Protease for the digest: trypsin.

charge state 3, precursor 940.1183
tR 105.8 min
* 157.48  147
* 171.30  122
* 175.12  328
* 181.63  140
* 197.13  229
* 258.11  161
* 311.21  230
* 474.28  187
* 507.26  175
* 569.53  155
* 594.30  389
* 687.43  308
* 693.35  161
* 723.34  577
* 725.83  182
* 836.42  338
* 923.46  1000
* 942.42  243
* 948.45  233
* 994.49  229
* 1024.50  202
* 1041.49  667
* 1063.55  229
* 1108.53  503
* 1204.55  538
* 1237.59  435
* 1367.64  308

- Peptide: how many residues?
  Its length is 24 residues.

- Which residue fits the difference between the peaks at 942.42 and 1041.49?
  The interval measures 99.07 and matches valine (V), residue mass 99.07.

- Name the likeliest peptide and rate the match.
  YLQLHGDDVYYTLENASLESGFQR
How sure: confident, 99%
Competing matches: none in contention

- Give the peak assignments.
  923.46 (y8), 1041.49 (b9), 723.34 (y6), 1204.55 (b10), 1108.53 (y10), 1237.59 (y11), 594.30 (y5), 836.42 (y7), 175.12 (y1), 1367.64 (b11), 942.42 (b8), 948.45 (b16^2), 994.49 (y9), 725.83 (b12-18^2), 507.26 (y4)

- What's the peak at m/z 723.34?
  m/z 723.34 is assigned as y6, that is, the last 6 residues (ESGFQR), charge 1+.

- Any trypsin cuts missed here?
  Missed cleavages: none.

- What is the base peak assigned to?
  At m/z 923.46: y8, corresponding to the last 8 residues (SLESGFQR), charge 1+.

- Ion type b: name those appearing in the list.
  b8, b9, b10, b11 and b16.